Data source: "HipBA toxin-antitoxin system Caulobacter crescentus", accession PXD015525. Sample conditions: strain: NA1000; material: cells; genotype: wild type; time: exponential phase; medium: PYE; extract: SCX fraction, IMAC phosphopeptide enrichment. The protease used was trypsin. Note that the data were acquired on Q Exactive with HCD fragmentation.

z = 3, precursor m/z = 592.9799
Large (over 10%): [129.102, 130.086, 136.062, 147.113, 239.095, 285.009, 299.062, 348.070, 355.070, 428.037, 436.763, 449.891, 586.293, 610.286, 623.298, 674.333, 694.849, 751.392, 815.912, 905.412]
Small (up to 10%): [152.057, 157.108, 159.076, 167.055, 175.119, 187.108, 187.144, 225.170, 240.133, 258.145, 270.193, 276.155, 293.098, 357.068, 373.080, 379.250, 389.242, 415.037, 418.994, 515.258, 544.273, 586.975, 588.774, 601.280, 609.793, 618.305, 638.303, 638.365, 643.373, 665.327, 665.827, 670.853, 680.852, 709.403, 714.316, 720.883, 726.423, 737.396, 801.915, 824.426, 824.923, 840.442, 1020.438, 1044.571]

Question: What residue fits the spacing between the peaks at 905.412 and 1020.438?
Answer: It works out to 115.026, which fits aspartate (D) (residue mass 115.027).

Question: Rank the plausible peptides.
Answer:
1. REASAAFGDDRVLLEK - 0.99

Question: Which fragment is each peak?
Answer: 129.102 = y1-H2O | 130.086 = y1-NH3 | 147.113 = y1 | 258.145 = y2-H2O | 276.155 = y2 | 379.250 = y6 2+ | 389.242 = y3 | 436.763 = y7 2+ | 515.258 = b5 | 586.293 = b6 | 586.975 = precursor-H2O 3+ | 588.774 = b11 2+ | 638.303 = b12 2+ | 694.849 = b13 2+ | 737.396 = y14-H2O 2+ | 751.392 = b14 2+ | 801.915 = y15-H2O 2+ | 815.912 = b15 2+ | 905.412 = b9 | 1020.438 = b10 | 1044.571 = y9

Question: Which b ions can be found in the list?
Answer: b5, b6, b9, b10, b11, b12, b13, b14 and b15.

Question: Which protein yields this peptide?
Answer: Methylcrotonyl-CoA carboxylase biotin-containing subunit (CCNA_02250, A0A0H3C9X8), residues 186 to 201.

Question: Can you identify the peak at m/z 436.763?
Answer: At m/z 436.763 the ion is y7 2+, which denotes the last 7 residues (DRVLLEK), charge 2+.

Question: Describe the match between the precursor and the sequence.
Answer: Computed m/z 592.9795, giving +0.7 ppm error.